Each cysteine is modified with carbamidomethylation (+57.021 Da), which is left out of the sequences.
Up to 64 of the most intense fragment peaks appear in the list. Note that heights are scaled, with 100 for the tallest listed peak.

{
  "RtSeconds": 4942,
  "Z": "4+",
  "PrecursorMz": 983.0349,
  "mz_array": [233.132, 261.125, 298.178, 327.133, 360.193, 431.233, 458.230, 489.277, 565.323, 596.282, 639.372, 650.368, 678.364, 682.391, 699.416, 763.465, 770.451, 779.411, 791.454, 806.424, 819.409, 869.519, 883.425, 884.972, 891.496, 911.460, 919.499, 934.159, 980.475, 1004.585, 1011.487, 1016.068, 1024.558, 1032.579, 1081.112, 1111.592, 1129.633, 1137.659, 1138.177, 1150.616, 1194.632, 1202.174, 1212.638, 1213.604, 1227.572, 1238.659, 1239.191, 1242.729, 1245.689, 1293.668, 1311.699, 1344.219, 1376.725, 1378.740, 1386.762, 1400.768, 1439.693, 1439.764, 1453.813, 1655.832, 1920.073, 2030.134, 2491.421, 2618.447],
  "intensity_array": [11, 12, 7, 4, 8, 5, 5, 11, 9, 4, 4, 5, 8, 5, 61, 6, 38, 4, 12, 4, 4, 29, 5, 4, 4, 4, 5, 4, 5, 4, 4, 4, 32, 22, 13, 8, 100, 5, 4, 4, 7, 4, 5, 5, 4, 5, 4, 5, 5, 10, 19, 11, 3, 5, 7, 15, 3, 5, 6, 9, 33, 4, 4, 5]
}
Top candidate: ITTLGSSHGGLSTVQSEILQPVRNPNLPYVAPISGGLR
How sure: probable
Other candidates: none close
Modifications: none | Theoretical neutral mass: 3928.1170 Da | Error: -1.7 ppm | Intensity explained: 80% | Protein: Uncharacterized protein lgals4 isoform X3 (lgals4, A0A9R0BDJ3)
Peak labels: {"1129.633": "y11", "699.416": "y7", "770.451": "y8", "1920.073": "y18", "1024.558": "b11", "869.519": "y9", "1032.579": "y10", "1311.699": "b14", "1400.768": "b27(2+)", "1081.112": "y20(2+)", "261.125": "int PY", "489.277": "y5", "1344.219": "b26(2+)", "1293.668": "b14-18", "565.323": "y11(2+)", "1655.832": "b17", "360.193": "int PYV", "1111.592": "b12", "298.178": "b3-18", "1194.632": "b13-18", "1453.813": "y14", "1245.689": "y23(2+)", "1137.659": "y21(2+)", "2618.447": "y24", "1242.729": "y12", "1212.638": "b13", "431.233": "int PYVA", "1238.659": "b24(2+)", "682.391": "y7-17", "1439.764": "b15", "1016.068": "y19-17(2+)", "911.460": "b10", "934.159": "b27(3+)", "2030.134": "y19-18", "819.409": "b17-18(2+)", "1202.174": "y22(2+)", "779.411": "b8-18", "884.972": "b18(2+)"}

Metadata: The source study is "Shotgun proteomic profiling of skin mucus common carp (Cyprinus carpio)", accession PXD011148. Species sampled: Cyprinus carpio. Recorded for this sample: material: skin mucus; treatment: non-exposed control; group: non-exposed control. Proteolytic enzyme: trypsin. The instrument in this experiment was TripleTOF 5600.